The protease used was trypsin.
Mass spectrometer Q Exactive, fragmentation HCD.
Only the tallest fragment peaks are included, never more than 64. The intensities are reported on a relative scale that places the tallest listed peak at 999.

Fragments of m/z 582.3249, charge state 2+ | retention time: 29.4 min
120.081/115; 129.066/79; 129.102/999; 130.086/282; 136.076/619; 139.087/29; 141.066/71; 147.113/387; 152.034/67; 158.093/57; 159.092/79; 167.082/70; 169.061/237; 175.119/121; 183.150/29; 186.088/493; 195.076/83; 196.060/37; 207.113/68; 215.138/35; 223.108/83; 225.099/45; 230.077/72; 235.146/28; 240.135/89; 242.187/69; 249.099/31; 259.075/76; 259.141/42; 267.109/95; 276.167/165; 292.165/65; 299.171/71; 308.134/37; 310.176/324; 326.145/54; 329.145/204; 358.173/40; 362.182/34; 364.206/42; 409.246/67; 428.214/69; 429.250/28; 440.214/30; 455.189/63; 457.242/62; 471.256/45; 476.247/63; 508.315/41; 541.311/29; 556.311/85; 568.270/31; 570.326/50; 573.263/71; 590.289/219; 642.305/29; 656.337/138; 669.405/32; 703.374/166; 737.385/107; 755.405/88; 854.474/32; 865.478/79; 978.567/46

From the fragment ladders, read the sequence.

The neutral mass is 1162.635 Da for the 2+ precursor at m/z 582.3249.

The y ions, taken from the C-terminus, build up from water plus a proton (19.018):
y1 147.113: +128.095 = K
y2 310.176: +163.063 = Y
y3 409.246: +99.070 = V
y4 508.315: +99.069 = V
y6 737.385: +229.070 = a gap that fits D + N (order open)
y7 865.478: +128.093 = K
y8 978.567: +113.089 = L/I
Step from the final y ion to the whole peptide (MH+): 185.08 = a gap that fits A + N, or G + Q (order open)

b-ion series, N-terminus onward, starting at 1.007 (a proton):
b2 186.088: +185.081 = a gap that fits A + N, or G + Q (order open)
b3 299.171: +113.083 = L/I
b5 541.311: +242.140 = a gap that fits E + L/I, or K + N (order open)
b6 656.337: +115.026 = D
b7 755.405: +99.068 = V
b8 854.474: +99.069 = V
Gap between the last b ion and the whole peptide (MH+, less water): 291.16 = a gap that fits K + Y (order open)

The complement of y 737.385 lies 114.05 from b 541.311: N

From these steps alone: (185.081 Da)LKNDVVYK. L stands for leucine or isoleucine, which have the same mass.

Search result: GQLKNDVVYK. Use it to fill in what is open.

GQ accounts for the 185.081 gap (calc. 185.080).
The whole peptide comes to 1162.635 Da, against 1162.635 measured.

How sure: 0.99
Fragment ions: 129.102 = y1-H2O, 130.086 = y1-NH3, 136.076 = immonium Y, 147.113 = y1, 158.093 = a2, 169.061 = b2-NH3, 186.088 = b2, 230.077 = int. ND, 242.187 = int. LK, 292.165 = y2-H2O, 299.171 = b3, 310.176 = y2, 329.145 = int. NDV, 358.173 = int. KND, 409.246 = y3, 428.214 = int. NDVV, 457.242 = int. KNDV, 471.256 = int. LKND, 508.315 = y4, 541.311 = b5, 656.337 = b6, 737.385 = y6, 755.405 = b7, 854.474 = b8, 865.478 = y7, 978.567 = y8